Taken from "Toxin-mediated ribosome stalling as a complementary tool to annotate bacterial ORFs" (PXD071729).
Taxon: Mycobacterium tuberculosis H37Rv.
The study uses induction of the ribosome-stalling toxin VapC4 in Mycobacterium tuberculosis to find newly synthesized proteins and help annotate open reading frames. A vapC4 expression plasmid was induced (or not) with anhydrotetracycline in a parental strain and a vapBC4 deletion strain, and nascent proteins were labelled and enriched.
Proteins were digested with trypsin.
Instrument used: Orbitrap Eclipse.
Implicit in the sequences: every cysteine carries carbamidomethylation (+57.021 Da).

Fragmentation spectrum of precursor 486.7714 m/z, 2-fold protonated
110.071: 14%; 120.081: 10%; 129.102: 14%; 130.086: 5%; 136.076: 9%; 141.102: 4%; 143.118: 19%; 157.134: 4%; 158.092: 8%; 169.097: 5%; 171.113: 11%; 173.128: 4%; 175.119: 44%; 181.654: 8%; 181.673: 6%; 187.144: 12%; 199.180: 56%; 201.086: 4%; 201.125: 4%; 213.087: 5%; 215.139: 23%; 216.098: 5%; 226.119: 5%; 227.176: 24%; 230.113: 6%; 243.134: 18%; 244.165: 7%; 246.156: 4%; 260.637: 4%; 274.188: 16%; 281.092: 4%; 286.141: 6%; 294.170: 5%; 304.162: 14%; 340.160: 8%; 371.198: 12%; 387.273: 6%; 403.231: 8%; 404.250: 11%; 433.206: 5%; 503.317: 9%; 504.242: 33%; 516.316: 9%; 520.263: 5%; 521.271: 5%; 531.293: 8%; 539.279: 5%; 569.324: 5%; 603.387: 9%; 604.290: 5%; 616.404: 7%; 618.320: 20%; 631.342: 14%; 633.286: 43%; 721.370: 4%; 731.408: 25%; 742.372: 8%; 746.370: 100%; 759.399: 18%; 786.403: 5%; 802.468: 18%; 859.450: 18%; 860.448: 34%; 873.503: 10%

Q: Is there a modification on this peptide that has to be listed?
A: None.

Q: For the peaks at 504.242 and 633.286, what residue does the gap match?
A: The observed gap, 129.044, agrees with the residue mass of glutamate (E), 129.043.

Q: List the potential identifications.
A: LLLEAEER
ID confidence: near certain, 99%

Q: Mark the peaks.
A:
y1	175.119
y2	304.162
y3	433.206
y4	504.242
y5	633.286
y6	746.370
y7	859.450
b2	227.176
y1-NH3	158.092
a2	199.180
int(EA)	201.086
int(LE-CO)	215.139
int(LE)	243.134
Probably mixed in: VADAIVSAVK (2+), giving b2 171.113, b3 286.141, y4 404.250, y5 503.317, y6 616.404, y8 802.468, y9 873.503